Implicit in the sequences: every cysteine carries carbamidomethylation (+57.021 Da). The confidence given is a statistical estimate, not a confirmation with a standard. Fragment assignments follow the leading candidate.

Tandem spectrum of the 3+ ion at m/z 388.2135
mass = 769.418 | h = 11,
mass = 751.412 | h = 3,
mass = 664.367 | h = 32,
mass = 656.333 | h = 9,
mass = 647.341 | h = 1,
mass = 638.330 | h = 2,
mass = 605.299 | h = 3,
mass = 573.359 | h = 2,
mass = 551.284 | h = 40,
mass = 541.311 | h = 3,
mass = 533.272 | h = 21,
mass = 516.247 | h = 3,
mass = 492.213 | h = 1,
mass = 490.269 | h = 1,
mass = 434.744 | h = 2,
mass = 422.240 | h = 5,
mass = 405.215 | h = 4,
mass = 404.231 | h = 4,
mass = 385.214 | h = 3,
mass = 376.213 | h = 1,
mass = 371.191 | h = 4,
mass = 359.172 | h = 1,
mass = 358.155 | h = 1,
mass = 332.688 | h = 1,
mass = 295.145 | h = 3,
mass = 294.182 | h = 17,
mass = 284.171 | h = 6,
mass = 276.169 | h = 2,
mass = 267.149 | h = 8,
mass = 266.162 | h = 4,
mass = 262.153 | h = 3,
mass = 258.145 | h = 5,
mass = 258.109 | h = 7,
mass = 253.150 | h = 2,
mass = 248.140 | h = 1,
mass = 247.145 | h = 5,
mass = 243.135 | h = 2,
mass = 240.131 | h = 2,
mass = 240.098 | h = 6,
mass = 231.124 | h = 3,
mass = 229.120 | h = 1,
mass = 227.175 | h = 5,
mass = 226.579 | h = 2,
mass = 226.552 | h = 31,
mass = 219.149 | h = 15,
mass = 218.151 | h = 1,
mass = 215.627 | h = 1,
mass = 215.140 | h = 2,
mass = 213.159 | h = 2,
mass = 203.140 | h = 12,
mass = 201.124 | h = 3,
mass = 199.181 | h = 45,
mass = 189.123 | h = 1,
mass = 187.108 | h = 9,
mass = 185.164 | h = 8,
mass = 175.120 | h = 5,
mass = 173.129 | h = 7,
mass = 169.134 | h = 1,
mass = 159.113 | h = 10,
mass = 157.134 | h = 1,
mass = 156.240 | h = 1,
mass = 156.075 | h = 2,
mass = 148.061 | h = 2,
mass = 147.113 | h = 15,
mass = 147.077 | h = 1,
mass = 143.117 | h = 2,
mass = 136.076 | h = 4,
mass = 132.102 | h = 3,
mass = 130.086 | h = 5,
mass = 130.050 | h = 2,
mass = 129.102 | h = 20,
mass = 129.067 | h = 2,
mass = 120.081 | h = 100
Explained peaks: 147.11 = y1 +K; 284.17 = y2 +H; 541.31 = y4 +EK; 656.33 = y5 +D; 769.42 = y6 +L; 385.21 = y6++; 434.74 = y7++ +V; 295.15 = b2 +FF; 129.10 = y1-H2O; 130.09 = y1-NH3; 266.16 = y2-H2O; 262.15 = y4-H2O++; 638.33 = y5-H2O; 751.41 = y6-H2O; 376.21 = y6-H2O++; 267.15 = a2; 120.08 = imm F
Call: FFVLDEKHK, probability 0.90
Modifications: none; Chemical formula: C56H83N13O14; Monoisotopic mass: 1161.6182 Da; Mass error: +0.4 ppm; Cleavages seen: 6 of 8; Protein: Vitamin B12-dependent ribonucleotide reductase (CBS1_01785, A0ABX5QQ49); Protein positions: 663-671; Order not shown by the fragments: E6-K7

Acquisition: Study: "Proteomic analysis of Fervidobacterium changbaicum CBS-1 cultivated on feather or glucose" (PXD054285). Sample from Fervidobacterium changbaicum. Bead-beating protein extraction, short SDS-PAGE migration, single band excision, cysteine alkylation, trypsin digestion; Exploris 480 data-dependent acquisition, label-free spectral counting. Conditions of this sample: strain: CBS-1; genome: CP026721. The protein sample was treated with trypsin for digestion. Run on Orbitrap Exploris 480.